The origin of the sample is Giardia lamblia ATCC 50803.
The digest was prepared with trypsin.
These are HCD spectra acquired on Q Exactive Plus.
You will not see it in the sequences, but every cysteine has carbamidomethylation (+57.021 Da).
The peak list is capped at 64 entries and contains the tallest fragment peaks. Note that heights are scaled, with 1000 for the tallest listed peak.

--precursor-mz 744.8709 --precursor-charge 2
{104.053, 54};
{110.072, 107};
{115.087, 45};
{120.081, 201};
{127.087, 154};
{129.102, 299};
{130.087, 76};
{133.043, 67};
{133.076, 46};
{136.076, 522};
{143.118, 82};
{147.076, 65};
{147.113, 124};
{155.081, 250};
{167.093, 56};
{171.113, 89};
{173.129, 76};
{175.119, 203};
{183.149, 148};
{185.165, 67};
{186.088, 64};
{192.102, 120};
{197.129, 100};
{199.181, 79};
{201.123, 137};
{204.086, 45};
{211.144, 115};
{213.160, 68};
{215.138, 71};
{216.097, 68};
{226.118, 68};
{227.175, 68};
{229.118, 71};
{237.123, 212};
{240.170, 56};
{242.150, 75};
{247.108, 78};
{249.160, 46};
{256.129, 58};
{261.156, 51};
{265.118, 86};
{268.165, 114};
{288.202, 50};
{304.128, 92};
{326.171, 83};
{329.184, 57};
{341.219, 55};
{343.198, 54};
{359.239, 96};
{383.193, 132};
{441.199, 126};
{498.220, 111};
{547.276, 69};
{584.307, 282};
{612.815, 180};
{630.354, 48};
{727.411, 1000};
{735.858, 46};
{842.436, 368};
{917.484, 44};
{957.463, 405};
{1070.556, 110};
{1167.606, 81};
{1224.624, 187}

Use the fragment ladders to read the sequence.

Precursor neutral mass is 1487.727 Da (m/z 744.8709, charge state 2+).

For the y series, read from the C-terminus and start from water plus a proton (19.018):
y1 175.119: +156.101 = R
y2 288.202: +113.083 = L/I
y3 359.239: +71.037 = A
y 630.354: +271.115 = possibly D + R
y 727.411: +97.057 = P
y 842.436: +115.025 = D
y 957.463: +115.027 = D
y 1070.556: +113.093 = L/I
y 1167.606: +97.050 = P
y 1224.624: +57.018 = G
Remaining mass between the last y ion and MH+: 264.11 = possibly T + Y

The steps fix <264.11>GPLDDP<271.115>ALR, where a mass stands for residues that they leave open. I and L are not distinguished.

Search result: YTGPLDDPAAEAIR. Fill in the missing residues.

YT weighs 264.111, for the gap of 264.11.
AAE weighs 271.117, for the gap of 271.115.
Calculated mass 1487.726 Da; observed 1487.727 Da.

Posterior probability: 99%
Marked peaks: 127.087 [internal GP-CO]; 136.076 [immonium Y]; 155.081 [internal GP]; 175.119 [y1]; 183.149 [internal PL-CO]; 201.123 [internal LD-CO]; 211.144 [internal PL]; 229.118 [internal LD]; 237.123 [a2]; 247.108 [b2-H2O]; 256.129 [internal TGP]; 265.118 [b2]; 268.165 [internal GPL]; 288.202 [y2]; 304.128 [b3-H2O]; 326.171 [internal PLD]; 359.239 [y3]; 383.193 [internal GPLD]; 441.199 [internal PLDD]; 584.307 [y11^2]; 612.815 [y12^2]; 630.354 [y6]; 727.411 [y7]; 735.858 [prec-H2O^2]; 842.436 [y8]; 957.463 [y9]; 1070.556 [y10]; 1167.606 [y11]; 1224.624 [y12]